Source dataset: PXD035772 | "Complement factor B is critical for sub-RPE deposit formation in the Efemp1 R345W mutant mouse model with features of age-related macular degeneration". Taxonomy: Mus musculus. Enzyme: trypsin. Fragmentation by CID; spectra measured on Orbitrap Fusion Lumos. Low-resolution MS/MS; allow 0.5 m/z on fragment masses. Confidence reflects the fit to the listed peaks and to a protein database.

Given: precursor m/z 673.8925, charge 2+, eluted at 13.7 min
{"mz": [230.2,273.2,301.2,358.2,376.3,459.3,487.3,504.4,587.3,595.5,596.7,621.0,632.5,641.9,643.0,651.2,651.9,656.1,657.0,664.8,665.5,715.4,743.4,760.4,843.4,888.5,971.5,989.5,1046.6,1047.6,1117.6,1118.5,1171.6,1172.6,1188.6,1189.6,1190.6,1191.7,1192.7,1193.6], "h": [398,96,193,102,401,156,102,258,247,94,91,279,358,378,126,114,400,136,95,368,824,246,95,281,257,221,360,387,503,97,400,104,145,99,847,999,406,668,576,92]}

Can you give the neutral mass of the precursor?
Neutral mass: 1345.770 Da; formula: (m/z − 1.00728) × 2.

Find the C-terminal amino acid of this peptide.
K = lysine.

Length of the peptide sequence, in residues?
Number of residues: 8.

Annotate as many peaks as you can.
y1 +K(tmt) at 376.3, y2 +Q at 504.4, y3 +Q at 632.5, y4 +Q at 760.4, y5 +Q at 888.5, y6 +T at 989.5, y7 +G at 1046.6, b1 +(tmt)-A at 301.2, b2 +G at 358.2, b3 +T at 459.3, b4 +Q at 587.3, b5 +Q at 715.4, b6 +Q at 843.4, b7 +Q at 971.5, y2-NH3 at 487.3, y4-NH3 at 743.4, a1 at 273.2, precursor-H2O 2+ at 664.8, y7 isotope at 1047.6

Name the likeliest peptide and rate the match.
(tmt)-AGTQQQQK(tmt) 0.99